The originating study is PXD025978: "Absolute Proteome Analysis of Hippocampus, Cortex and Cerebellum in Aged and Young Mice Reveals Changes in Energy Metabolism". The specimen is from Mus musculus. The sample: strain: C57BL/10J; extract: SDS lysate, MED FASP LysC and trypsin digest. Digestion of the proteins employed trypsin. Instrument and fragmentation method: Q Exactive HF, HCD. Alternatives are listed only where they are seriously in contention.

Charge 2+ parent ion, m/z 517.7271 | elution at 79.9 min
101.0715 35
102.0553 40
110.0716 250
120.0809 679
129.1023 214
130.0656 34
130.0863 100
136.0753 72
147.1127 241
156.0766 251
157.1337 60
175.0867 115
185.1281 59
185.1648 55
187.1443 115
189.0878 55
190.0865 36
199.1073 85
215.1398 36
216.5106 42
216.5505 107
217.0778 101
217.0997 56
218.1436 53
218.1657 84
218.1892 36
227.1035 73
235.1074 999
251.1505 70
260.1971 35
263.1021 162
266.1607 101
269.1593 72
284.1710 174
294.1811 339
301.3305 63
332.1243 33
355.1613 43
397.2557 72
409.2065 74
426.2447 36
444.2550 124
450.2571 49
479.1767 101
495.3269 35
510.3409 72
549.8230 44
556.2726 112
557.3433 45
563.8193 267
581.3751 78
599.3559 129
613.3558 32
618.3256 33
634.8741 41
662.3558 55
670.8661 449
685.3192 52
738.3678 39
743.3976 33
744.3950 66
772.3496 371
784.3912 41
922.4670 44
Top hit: DFSEFDFK
Conf.: 0.99
Calculated monoisotopic mass: 1033.4393 Da
Mass error: +0.4 ppm
Observed mass: 1033.440 Da
Residues the ladder does not order: D1-F2
Assignments:
235.11  a2
120.08  imm(F)
772.35  y6
294.18  y2
147.11  y1
129.10  y1-H2O
263.10  b2
556.27  y4
479.18  b4
130.09  y1-NH3
409.21  y3
685.32  y5
102.06  imm(E)
332.12  b3-H2O